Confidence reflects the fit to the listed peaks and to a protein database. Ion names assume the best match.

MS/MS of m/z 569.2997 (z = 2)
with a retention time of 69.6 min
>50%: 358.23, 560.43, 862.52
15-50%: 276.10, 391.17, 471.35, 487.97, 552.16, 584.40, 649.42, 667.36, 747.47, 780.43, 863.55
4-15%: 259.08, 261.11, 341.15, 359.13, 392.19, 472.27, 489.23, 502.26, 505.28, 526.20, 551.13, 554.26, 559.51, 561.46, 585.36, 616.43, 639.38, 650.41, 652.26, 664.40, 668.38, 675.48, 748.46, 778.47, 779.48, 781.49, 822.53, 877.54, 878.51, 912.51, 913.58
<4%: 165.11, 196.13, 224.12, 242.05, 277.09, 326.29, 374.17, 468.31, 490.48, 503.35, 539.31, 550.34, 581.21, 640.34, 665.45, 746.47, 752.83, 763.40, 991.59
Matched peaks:
ion	m/z
y2+	261.11
y3+	358.23
y4+	471.35
y5+	584.40
y6+	747.47
y7+	862.52
b2+	276.10
b3+	391.17
b4+	554.26
b5+	667.36
b6+	780.43
b7+	877.54
b8+	991.59
y3-NH3+	341.15
b2-NH3+	259.08
b3-NH3+	374.17
b5-H2O+	649.42
b6-NH3+	763.40
a5+	639.38
prec-H2O++	560.43
y3+ isotope	359.13
y4+ isotope	472.27
y5+ isotope	585.36
b5-H2O+ isotope	650.41
b5+ isotope	668.38
y6+ isotope	748.46
b6+ isotope	781.49
y7+ isotope	863.55
b7+ isotope	878.51
Proposed peptide: FQDYILPNK
Estimated probability: 0.99
Backbone bonds with an ion: 7 of 8
Source protein: Lipoprotein (HNR31_002449, A0A7V9Z7U3)
Protein positions: 69-77
Observed mass: 1136.585 Da

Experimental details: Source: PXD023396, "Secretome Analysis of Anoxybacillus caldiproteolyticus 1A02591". The sample was obtained from Thermaerobacillus caldiproteolyticus. Sample details: strain: 1A02591; material: culture supernatant (secretome); medium: casein medium (0.3% casein, 0.2% yeast extract, artificial seawater, pH 7.5); time: 12 h growth at 55°C; extract: TCA/acetone precipitated proteins, trypsin digest; genome: JAEILW000000000. Digestion: trypsin. The peptide ions were fragmented by CID; the mass spectrometer was LTQ Orbitrap Elite. Fragment tolerance: 0.5 m/z.